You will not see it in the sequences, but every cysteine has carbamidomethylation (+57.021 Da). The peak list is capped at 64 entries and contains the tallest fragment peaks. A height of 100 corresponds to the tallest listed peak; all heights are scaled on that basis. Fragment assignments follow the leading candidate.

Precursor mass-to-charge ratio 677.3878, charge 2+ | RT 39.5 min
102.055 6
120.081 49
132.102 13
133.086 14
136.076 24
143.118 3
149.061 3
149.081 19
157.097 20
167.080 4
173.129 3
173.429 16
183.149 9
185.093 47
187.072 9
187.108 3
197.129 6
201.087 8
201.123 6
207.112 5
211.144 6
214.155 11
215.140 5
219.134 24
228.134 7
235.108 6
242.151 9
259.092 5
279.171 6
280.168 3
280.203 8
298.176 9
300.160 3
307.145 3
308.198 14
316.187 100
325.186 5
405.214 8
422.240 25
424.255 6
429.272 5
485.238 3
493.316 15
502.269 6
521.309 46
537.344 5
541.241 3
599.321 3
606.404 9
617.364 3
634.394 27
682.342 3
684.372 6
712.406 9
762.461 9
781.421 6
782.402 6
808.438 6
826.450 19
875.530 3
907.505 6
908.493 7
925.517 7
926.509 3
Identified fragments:
  132.102 y1
  219.134 y2
  316.187 y3
  429.272 y4
  242.151 b2
  405.214 b3
  502.269 b4
  599.321 b5
  712.406 b6
  826.450 b7
  925.517 b8
  201.123 y2-18
  298.176 y3-18
  485.238 b4-17
  808.438 b7-18
  907.505 b8-18
  908.493 b8-17
  214.155 a2
  308.198 int(PPI)
  325.186 int(PIN)
  422.240 int(PPIN)
  424.255 int(PINV)
  521.309 int(PPINV)
  537.344 int(PINVL)
  634.394 int(PPINVL)
  136.076 imm(Y)
Peptide: QIYPPINVLPSL
Certainty: 0.90
Mods: none
Formula: C65H104N14O17
Calculated monoisotopic mass: 1352.7704 Da
Intensity explained: 54%
Backbone bonds with an ion: 10 of 11
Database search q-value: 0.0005

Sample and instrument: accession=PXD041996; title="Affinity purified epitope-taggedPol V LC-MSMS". The sample was taken from Arabidopsis thaliana. The protease here was trypsin. Fragmentation by HCD; spectra measured on Q Exactive.